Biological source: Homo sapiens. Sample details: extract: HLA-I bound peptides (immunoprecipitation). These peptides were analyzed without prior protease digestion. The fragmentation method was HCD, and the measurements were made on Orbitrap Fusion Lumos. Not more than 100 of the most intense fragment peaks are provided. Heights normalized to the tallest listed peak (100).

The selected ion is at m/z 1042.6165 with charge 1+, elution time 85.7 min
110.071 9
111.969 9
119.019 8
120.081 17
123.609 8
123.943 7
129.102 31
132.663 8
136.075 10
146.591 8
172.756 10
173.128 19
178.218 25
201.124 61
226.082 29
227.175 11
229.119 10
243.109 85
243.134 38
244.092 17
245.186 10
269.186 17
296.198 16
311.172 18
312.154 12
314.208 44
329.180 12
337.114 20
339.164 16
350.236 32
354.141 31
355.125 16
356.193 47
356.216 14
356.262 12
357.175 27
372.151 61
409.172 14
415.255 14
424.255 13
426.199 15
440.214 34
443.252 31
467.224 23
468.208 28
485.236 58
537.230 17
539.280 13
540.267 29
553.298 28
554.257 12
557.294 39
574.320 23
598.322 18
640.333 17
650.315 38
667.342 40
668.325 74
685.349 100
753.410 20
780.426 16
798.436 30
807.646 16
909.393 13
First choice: SLIENQILL (prob. 0.75) / LSQIDQILI (prob. 0.25)
Different peptides fit this precursor.
What each peak is, assuming the first: {"173.128": "a2", "201.124": "b2", "227.175": "y2-H2O", "245.186": "y2", "314.208": "b3", "339.164": "int. IEN-H2O", "354.141": "int. ENQ-H2O", "356.193": "int. NQI", "356.216": "int. LIE", "357.175": "int. IEN", "372.151": "int. ENQ", "415.255": "a4", "443.252": "b4", "485.236": "int. IENQ", "539.280": "b5-H2O", "540.267": "b5-NH3", "557.294": "b5", "667.342": "b6-H2O", "668.325": "b6-NH3", "685.349": "b6", "780.426": "b7-H2O", "798.436": "b7"}